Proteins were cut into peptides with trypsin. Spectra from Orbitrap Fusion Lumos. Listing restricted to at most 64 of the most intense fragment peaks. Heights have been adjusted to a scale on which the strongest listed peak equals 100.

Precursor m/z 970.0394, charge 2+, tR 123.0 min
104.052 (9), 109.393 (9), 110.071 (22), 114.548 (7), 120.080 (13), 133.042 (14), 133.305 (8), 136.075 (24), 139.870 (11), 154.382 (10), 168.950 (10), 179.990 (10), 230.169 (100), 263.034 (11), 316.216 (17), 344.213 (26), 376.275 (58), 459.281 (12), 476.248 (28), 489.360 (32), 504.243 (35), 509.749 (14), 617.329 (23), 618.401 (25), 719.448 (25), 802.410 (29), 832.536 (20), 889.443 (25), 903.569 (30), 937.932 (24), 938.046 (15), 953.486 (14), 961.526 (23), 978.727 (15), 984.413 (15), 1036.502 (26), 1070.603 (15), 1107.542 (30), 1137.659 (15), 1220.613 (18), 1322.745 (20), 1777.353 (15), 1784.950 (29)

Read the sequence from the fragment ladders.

The precursor, m/z 970.0394 with charge state 2+, has neutral mass 1938.064 Da.

The y ladder begins at 19.018 (water plus a proton) and is read from the C-terminus:
y1 376.275: +357.257 = K(+229.16)
y2 489.360: +113.085 = L/I
y3 618.401: +129.041 = E
y4 719.448: +101.047 = T
y5 832.536: +113.088 = L/I
y6 903.569: +71.033 = A
y8 1137.659: +234.090 = possibly A + Y, or F + S (order not shown)
y10 1322.745: +185.086 = possibly A + N, or G + Q (order not shown)
Gap from the last y ion to MH+: 616.33 = a gap that this step does not resolve

b series (read from the N-terminus; start 1.007, a proton):
b1 344.213: +343.206 = N with the terminal +229.16
b2 504.243: +160.030 = C(+57.02)
b3 617.329: +113.086 = L/I
b5 802.410: +185.081 = possibly A + N, or G + Q (order not shown)
b6 889.443: +87.033 = S
b7 1036.502: +147.059 = F
b8 1107.542: +71.040 = A
b9 1220.613: +113.071 = L/I

Result: [TMT6plex]-NC[Carbamidomethyl]L<gap 185.081>SFALTELK[TMT6plex], incomplete where a mass is shown. Read L as L or I.

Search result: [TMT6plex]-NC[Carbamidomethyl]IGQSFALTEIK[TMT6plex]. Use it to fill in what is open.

185.081: GQ, 185.080 by calculation
The whole peptide comes to 1938.065 Da, against 1938.064 measured.

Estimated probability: 99%
Marked peaks:
immonium F	120.080
immonium C(cam)	133.042
tag ion	230.169
a1+	316.216
b1+	344.213
y1+	376.275
a2+	476.248
y2+	489.360
b2+	504.243
b3+	617.329
y3+	618.401
y4+	719.448
b5+	802.410
y5+	832.536
b6+	889.443
y6+	903.569
parent-NH3++	961.526
b7+	1036.502
b8+	1107.542
y8+	1137.659
b9+	1220.613
y10+	1322.745